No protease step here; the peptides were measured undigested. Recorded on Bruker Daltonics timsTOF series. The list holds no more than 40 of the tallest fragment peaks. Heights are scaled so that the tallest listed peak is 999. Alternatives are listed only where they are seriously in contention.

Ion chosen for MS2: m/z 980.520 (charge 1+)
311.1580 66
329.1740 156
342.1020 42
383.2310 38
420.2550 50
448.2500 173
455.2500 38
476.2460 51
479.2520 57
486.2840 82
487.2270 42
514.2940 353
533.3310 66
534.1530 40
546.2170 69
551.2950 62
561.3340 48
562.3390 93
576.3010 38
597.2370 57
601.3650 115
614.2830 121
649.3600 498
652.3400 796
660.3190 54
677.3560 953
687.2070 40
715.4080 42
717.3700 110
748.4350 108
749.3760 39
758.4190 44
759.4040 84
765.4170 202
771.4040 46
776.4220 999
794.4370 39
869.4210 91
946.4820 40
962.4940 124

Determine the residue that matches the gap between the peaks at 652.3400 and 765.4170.
The interval measures 113.0770 and matches leucine or isoleucine (L/I), residue mass 113.0841.

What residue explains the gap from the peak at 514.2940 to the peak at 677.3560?
Delta = 163.0620; match: tyrosine (Y) (residue mass 163.0633).

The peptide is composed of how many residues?
Residues: 8.

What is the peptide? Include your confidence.
SQIKGYVW (0.99)

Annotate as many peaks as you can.
448.2500: int KGYV, 514.2940: b5+, 649.3600: a6+, 652.3400: y5+, 677.3560: b6+, 748.4350: a7+, 758.4190: b7-H2O+, 765.4170: y6+, 776.4220: b7+, 962.4940: p-H2O+

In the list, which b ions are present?
b5, b6 and b7.

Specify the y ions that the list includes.
y5 and y6.

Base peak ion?
That peak, m/z 776.4220, is b7+: the first 7 residues (SQIKGYV), charge 1+.

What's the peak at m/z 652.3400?
Identity of m/z 652.3400: y5+ - the last 5 residues (KGYVW), charge 1+.